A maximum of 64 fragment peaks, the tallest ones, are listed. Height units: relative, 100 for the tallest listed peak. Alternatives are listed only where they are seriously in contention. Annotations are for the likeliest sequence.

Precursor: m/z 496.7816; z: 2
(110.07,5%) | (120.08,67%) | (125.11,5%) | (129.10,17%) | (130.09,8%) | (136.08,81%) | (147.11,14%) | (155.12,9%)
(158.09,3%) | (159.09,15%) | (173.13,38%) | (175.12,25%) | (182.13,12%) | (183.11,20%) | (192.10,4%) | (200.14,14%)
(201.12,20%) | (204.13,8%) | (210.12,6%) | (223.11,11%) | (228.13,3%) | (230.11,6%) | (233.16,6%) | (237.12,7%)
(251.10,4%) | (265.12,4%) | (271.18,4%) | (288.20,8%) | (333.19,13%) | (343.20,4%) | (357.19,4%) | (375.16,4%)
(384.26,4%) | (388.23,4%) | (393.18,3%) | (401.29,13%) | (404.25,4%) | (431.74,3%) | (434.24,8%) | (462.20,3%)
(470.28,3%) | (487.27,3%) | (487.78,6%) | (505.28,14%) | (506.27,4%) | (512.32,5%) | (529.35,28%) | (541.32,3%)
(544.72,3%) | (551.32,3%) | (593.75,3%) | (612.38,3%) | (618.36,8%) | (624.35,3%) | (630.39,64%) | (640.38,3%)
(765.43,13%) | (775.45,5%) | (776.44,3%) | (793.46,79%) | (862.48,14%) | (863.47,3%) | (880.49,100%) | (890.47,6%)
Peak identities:
147.11,y1
333.19,y2
434.24,y3
505.28,y4
618.36,y5
765.43,y6
228.13,b2
129.10,y1-H2O
130.09,y1-NH3
487.27,y4-H2O
210.12,b2-H2O
357.19,b3-H2O
470.28,b4-H2O
541.32,b5-H2O
200.14,a2
487.78,parent-H2O^2
120.08,immonium F
159.09,immonium W
Possible sequences:
1) QVFLATWK (secure)
Mods: none
Calculated monoisotopic mass: 991.5491 Da
Bond coverage: 6 of 7
Neutral mass: 991.549 Da

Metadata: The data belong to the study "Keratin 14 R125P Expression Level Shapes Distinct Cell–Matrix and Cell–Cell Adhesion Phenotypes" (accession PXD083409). Biological source: Homo sapiens. Sample details: material: integrin adhesion complexes from keratinocytes; time: 72 h culture; extract: DTBP-crosslinked integrin adhesion complex isolation, in-gel trypsin digestion. Protease for the digest: trypsin. Mass spectrometer used: Q Exactive HF.